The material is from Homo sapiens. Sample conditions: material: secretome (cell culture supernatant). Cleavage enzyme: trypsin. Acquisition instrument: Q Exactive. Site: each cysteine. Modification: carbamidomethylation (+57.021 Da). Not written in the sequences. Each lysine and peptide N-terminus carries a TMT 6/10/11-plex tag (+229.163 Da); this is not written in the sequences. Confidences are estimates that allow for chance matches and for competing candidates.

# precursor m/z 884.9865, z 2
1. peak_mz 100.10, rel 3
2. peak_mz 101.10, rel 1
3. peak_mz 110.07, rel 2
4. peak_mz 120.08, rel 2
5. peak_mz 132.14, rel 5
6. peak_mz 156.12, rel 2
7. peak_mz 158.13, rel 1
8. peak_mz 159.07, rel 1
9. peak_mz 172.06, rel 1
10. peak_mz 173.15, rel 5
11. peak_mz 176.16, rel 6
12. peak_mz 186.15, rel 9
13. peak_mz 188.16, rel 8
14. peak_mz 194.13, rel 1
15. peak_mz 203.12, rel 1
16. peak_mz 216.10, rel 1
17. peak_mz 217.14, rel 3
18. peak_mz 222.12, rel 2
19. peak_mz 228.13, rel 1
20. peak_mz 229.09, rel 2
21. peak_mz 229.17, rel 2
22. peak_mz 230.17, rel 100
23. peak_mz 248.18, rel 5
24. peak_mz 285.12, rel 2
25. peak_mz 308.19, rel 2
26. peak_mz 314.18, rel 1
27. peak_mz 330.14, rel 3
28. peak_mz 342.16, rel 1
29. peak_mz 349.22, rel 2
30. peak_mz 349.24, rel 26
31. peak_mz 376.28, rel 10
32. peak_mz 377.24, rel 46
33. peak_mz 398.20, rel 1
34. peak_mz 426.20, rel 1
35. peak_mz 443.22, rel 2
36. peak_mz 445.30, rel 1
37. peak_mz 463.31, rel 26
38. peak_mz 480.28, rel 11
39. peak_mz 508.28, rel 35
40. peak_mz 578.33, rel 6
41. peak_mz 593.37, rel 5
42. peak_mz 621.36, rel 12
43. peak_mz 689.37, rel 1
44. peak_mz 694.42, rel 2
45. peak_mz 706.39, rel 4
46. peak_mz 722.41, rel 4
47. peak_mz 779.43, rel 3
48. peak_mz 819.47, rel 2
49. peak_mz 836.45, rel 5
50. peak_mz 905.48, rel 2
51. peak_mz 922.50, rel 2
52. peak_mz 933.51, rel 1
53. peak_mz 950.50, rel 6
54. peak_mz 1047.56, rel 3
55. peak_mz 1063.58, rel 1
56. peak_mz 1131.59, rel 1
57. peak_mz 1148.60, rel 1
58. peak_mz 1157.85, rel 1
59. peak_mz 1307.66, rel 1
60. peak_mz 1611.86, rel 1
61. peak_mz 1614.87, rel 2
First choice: FMITGGNLQDSK
Reliability: 0.99
PTMs: only the fixed ones; Molecular formula: C72[13C]8H131N17[15N]2O23S; Error: -0.6 ppm; Cleavages seen: 11 of 11; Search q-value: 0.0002; Observed mass: 1767.958 Da
Labelled peaks: [(230.17, "cleaved tag"), (377.24, "b1"), (508.28, "b2"), (463.31, "y2"), (349.24, "a1"), (621.36, "b3"), (480.28, "a2"), (376.28, "y1"), (578.33, "y3"), (950.50, "b7"), (593.37, "a3"), (836.45, "b6"), (706.39, "y4"), (722.41, "b4"), (330.14, "int(TGGN)"), (1047.56, "y8"), (779.43, "b5"), (120.08, "Imm-F"), (819.47, "y5"), (229.09, "int(GGN)"), (694.42, "a4"), (922.50, "a7"), (689.37, "y4-NH3"), (216.10, "int(TGG)"), (933.51, "y6"), (1148.60, "y9"), (1063.58, "b8"), (228.13, "int(NL)"), (445.30, "y2-H2O")]